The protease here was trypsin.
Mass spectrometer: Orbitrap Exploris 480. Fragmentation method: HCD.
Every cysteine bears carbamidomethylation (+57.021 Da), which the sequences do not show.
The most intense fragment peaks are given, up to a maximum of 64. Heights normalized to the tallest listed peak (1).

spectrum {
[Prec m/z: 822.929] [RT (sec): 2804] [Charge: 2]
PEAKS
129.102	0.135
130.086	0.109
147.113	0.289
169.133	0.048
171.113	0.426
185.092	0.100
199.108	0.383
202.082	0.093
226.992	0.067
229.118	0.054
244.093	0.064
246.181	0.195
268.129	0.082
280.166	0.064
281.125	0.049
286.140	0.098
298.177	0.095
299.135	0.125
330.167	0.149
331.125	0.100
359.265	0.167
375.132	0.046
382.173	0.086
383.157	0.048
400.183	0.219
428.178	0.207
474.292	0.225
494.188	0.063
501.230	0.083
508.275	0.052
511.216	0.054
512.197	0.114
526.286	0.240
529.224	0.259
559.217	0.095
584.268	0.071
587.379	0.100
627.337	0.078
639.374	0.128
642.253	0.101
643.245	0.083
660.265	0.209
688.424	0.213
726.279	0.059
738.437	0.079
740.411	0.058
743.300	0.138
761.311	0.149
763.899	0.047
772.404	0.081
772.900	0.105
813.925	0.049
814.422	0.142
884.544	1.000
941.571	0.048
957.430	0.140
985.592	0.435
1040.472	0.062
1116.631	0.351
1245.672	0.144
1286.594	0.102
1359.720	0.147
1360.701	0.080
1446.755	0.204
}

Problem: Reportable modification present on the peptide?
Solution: None to report.

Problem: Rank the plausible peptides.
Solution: TPSNEMTPVTIDLVK, 99%

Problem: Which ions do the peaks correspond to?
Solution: {"129.102": "y1-18", "130.086": "y1-17", "147.113": "y1", "171.113": "a2", "185.092": "int PS", "199.108": "b2", "202.082": "int SN", "229.118": "int ID", "244.093": "int NE", "246.181": "y2", "268.129": "b3-18", "280.166": "int TPV-18", "281.125": "int PSN-18", "286.140": "b3", "298.177": "int TPV", "299.135": "int PSN", "330.167": "int TID", "331.125": "int SNE", "359.265": "y3", "375.132": "int NEM", "382.173": "b4-18", "383.157": "b4-17", "400.183": "b4", "428.178": "int PSNE", "474.292": "y4", "501.230": "a5", "511.216": "b5-18", "512.197": "b5-17", "526.286": "int PVTID", "529.224": "b5", "559.217": "int PSNEM", "587.379": "y5", "639.374": "int PVTIDL", "642.253": "b6-18", "643.245": "b6-17", "660.265": "b6", "688.424": "y6", "743.300": "b7-18", "761.311": "b7", "763.899": "y14-17(2+)", "772.404": "y14(2+)", "772.900": "y14(2+)+i", "813.925": "precursor-18(2+)", "814.422": "precursor-17(2+)", "884.544": "y8", "957.430": "b9", "985.592": "y9", "1040.472": "b10-18", "1116.631": "y10", "1245.672": "y11", "1286.594": "b12", "1359.720": "y12", "1446.755": "y13"}